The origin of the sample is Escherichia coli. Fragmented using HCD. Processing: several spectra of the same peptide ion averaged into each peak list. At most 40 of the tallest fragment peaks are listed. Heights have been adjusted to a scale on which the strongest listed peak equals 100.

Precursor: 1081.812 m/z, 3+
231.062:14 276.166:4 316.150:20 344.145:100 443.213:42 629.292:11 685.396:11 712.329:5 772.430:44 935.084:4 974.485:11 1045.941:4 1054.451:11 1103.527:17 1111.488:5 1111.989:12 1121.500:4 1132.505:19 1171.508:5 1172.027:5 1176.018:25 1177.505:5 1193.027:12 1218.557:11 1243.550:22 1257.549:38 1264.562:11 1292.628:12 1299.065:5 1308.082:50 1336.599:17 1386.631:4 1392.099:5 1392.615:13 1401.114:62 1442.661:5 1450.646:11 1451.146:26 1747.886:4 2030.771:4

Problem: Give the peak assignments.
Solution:
y2: 276.166
y6: 685.396
y7: 772.430
y9: 974.485
y10: 1103.527
y11: 1218.557
y16^2+: 1054.451
y18^2+: 1132.505
y19^2+: 1176.018
y20^2+: 1257.549
y21^2+: 1308.082
y22^2+: 1401.114
y23^2+: 1450.646
b2: 231.062
b3: 344.145
b4: 443.213
b5: 629.292
b11: 1292.628
y16-NH3^2+: 1045.941
y21-H2O^2+: 1299.065
y22-H2O^2+: 1392.099
b6-H2O: 712.329
a3: 316.150
y22-H2O^2+ M+1: 1392.615
y23^2+ M+1: 1451.146

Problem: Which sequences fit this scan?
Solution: DDIVWTYSGVRPLC(gsh)DDESDSPQAITR
Confidence: 99%

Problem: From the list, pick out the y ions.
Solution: y2, y6, y7, y9, y10, y11, y16, y18, y19, y20, y21, y22 and y23.